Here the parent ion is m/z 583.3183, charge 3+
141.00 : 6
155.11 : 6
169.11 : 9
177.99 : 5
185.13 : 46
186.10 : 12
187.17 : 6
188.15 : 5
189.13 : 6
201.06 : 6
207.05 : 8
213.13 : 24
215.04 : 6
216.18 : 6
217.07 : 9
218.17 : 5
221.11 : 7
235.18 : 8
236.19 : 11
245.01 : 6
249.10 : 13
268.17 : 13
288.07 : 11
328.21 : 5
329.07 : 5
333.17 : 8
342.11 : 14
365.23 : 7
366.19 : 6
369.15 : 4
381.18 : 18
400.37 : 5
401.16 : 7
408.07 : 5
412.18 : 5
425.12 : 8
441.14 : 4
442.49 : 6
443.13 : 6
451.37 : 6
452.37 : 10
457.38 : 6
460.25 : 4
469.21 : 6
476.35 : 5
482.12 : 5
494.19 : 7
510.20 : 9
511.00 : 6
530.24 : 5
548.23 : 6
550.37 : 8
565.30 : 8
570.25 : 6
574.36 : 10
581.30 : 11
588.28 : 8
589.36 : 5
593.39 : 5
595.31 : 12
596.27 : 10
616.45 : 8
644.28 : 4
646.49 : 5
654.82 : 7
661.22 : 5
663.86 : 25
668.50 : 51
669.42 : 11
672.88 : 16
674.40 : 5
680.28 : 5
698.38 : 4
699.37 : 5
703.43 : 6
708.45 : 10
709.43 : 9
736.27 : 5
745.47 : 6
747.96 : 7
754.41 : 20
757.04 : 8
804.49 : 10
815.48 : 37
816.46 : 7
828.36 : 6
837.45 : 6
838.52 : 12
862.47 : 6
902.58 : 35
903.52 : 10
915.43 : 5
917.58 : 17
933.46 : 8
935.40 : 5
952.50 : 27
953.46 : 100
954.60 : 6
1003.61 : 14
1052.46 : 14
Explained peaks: 155.11 = y1 +K(+8.01), 268.17 = y2 +L, 381.18 = y3 +L, 452.37 = y4 +A, 581.30 = y5 +E, 668.50 = y6 +S, 815.48 = y7 +F, 902.58 = y8 +S, 1003.61 = y9 +T, 672.88 = y12^2+ +PDE, 708.45 = y13^2+ +A, 757.04 = y14^2+ +P, 236.19 = b2 +VK(+8.01), 333.17 = b3 +P, 616.45 = b6 +APD, 745.47 = b7 +E, 933.46 = b9 +TS, 663.86 = y12-H2O^2+, 669.42 = y6 iso1, 816.46 = y7 iso1, 903.52 = y8 iso1
Rank 1: VK(+8.01)PAPDETSFSEALLK(+8.01)
Assignment confidence: firm
Lower-ranked matches: nothing close
Modified residues: a heavy SILAC label on K2 and a heavy SILAC label on K16
Chemical formula: C66[13C]12H126N14[15N]4O26
Precursor mass error: -2.5 ppm
Matched intensity: 31%
Bond coverage: 13 of 15
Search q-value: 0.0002
Protein match: Interleukin enhancer-binding factor 2 (ILF2, Q12905)
Protein positions: 44-59
Species: Homo sapiens
Measured neutral mass: 1746.933 Da
Order not shown by the fragments: V1-K2, P5-D6

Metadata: The biological material was derived from Homo sapiens. Protease used: trypsin. Fragment spectra were generated by HCD and measured on Orbitrap Ascend. Expect fragment mass errors of up to 0.5 m/z.